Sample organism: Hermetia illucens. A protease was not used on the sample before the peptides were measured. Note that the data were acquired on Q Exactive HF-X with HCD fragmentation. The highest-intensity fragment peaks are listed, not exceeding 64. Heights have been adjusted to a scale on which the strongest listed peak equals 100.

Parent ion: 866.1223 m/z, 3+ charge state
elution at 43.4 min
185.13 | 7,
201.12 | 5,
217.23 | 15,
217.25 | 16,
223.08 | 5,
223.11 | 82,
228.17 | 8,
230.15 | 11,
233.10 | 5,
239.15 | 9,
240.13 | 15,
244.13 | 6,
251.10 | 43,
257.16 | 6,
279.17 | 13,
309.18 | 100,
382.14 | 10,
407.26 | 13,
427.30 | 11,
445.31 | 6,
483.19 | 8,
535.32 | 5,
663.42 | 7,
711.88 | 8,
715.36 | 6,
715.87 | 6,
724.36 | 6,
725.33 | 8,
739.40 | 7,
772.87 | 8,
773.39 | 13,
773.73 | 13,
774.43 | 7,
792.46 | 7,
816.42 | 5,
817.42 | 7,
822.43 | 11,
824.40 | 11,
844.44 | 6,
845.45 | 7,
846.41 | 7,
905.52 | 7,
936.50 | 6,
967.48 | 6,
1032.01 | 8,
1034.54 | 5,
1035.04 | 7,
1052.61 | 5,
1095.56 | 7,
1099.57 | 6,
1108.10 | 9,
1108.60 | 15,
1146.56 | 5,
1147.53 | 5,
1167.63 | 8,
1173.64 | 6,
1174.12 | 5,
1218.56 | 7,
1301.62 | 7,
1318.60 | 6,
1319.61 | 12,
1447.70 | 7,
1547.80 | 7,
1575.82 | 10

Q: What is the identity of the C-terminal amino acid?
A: L/I = leucine or isoleucine.

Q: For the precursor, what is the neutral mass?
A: Neutral mass = 3 × (m/z − 1.00728) = 2595.345 Da.

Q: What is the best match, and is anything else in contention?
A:
  SYMTKNVKYADKDFLEKQKFI | 99%

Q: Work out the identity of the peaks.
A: a2+ (223.11); b2-H2O+ (233.10); b2+ (251.10); y2+ (279.17); b3+ (382.14); y3+ (407.26); b4+ (483.19); y4+ (535.32); y5+ (663.42); b12++ (715.36); b12++ isotope (715.87); b6+ (725.33); b13++ (772.87); y6+ (792.46); b7+ (824.40); b14++ (846.41); b16++ (967.48); y8+ (1052.61); b18++ (1095.56); y18++ (1108.10); y18++ isotope (1108.60); y9+ (1167.63); y19++ (1173.64); b11+ (1301.62)